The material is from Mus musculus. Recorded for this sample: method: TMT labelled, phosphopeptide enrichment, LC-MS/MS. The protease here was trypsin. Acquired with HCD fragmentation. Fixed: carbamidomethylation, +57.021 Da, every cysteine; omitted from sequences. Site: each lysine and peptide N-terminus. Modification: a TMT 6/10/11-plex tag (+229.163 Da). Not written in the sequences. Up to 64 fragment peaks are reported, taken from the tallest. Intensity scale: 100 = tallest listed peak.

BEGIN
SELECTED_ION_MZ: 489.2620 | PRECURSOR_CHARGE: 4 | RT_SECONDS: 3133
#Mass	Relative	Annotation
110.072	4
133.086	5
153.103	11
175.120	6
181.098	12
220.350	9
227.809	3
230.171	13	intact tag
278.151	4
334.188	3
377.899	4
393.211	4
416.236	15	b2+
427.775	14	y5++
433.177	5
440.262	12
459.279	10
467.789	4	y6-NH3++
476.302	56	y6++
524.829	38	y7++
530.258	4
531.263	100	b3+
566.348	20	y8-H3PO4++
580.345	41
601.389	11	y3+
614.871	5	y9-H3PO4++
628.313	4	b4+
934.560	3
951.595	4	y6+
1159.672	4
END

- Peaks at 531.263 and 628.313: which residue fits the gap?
  The gap is 97.050, which matches proline (P), residue mass 97.053.

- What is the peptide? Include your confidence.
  {"GEDPPT[+79.9663]PPPRPQK": "almost certain, 99%"}